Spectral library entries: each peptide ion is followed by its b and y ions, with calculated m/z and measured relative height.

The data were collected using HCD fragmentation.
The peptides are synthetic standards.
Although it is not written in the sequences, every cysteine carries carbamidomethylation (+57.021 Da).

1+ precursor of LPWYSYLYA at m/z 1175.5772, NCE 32
211.144, 76 b2
253.118, 13 y2
397.223, 100 b3
560.287, 68 b4
647.319, 47 b5
810.382, 80 b6
923.466, 13 b7

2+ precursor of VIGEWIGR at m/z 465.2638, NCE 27
213.160, 15 b2
232.140, 2 y2
270.181, 2 b3
345.224, 3 y3
415.730, 3 y7 2+
531.304, 11 y4
660.346, 4 y5
717.368, 100 y6
830.452, 9 y7

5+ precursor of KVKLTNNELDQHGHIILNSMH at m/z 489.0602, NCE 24
156.077, 42 y1
228.171, 3 b2
244.600, 2 y4 2+
287.117, 5 y2
301.142, 12 y5 2+
357.684, 6 y6 2+
374.149, 14 y3
386.866, 3 y10 3+
414.226, 3 y7 2+
429.552, 35 y11 3+
464.267, 11 b8 2+
474.256, 5 b12 3+
488.192, 62 y4
505.589, 6 y13 3+
511.266, 8 y9 2+
520.809, 3 b9 2+
538.950, 100 b14 3+
548.603, 2 y14 3+
576.644, 76 b15 3+
578.322, 42 b10 2+
579.795, 12 y10 2+
586.618, 5 y15 3+
601.276, 92 y5
614.339, 26 b16 3+
624.632, 3 y16 3+
652.034, 3 b17 3+
690.048, 3 b18 3+
696.009, 3 y18 3+
701.338, 3 y12 2+
714.360, 9 y6
719.059, 5 b19 3+
739.392, 3 b13 2+
757.880, 2 y13 2+
807.921, 32 b14 2+
864.463, 6 b15 2+

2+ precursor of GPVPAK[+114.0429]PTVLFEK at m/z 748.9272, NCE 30
147.113, 6 y1
155.081, 34 b2
254.150, 8 b3
276.155, 6 y2
351.203, 1 b4
422.240, 1 b5
423.224, 8 y3
536.308, 5 y4
538.311, 6 y8 2+
573.830, 2 y9 2+
622.356, 100 y10 2+
635.376, 2 y5
664.378, 5 b6
671.890, 2 y11 2+
736.424, 1 y6
833.477, 38 y7
961.547, 1 b9
1075.615, 8 y8
1146.652, 5 y9
1243.704, 26 y10
1342.773, 2 y11

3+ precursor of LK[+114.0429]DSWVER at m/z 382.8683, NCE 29
175.119, 55 y1
202.119, 4 y3 2+
304.162, 73 y2
356.229, 8 b2
403.230, 100 y3
471.256, 9 b3
558.288, 5 b4
589.309, 12 y4
676.341, 13 y5
744.367, 5 b5
791.368, 6 y6